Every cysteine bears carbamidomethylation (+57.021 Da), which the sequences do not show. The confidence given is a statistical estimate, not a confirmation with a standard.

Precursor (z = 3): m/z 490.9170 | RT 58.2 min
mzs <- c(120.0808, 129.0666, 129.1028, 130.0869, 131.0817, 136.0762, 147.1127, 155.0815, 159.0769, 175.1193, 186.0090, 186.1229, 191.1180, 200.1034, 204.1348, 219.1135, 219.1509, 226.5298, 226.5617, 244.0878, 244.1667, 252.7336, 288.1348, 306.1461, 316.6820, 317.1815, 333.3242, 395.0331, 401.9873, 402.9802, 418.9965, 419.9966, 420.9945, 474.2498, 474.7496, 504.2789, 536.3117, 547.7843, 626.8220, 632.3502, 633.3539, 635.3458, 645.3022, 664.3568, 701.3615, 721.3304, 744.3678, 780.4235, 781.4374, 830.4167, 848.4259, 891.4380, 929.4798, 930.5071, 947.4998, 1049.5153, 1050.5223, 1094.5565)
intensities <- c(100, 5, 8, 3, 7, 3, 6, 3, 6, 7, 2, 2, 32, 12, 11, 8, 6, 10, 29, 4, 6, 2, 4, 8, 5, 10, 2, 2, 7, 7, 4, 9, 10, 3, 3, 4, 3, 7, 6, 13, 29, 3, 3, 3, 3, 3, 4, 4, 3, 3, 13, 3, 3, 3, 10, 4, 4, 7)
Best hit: AFSAFVFRPEDGK
Probability: 0.99
Chemical formula: C69H99N17O19
Precursor mass error: -0.8 ppm
Explained intensity: 52%
Backbone bonds with an ion: 8 of 12
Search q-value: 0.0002
Annotated peaks: 120.0808: immonium F | 129.1028: y1-H2O | 130.0869: y1-NH3 | 131.0817: SA-CO internal | 147.1127: y1 | 159.0769: SA internal | 186.1229: y2-H2O | 191.1180: a2 | 204.1348: y2 | 219.1135: b2 | 288.1348: b3-H2O | 306.1461: b3 | 474.2498: y8(2+) | 474.7496: y8(2+)+i | 547.7843: y9(2+) | 626.8220: y11(2+) | 701.3615: y6 | 830.4167: y7-H2O | 848.4259: y7 | 929.4798: y8-H2O | 947.4998: y8 | 1094.5565: y9

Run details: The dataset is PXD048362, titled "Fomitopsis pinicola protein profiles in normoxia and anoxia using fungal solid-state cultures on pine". Sample from Fomitopsis pinicola. Digest: trypsin. The instrument was Orbitrap Exploris 480.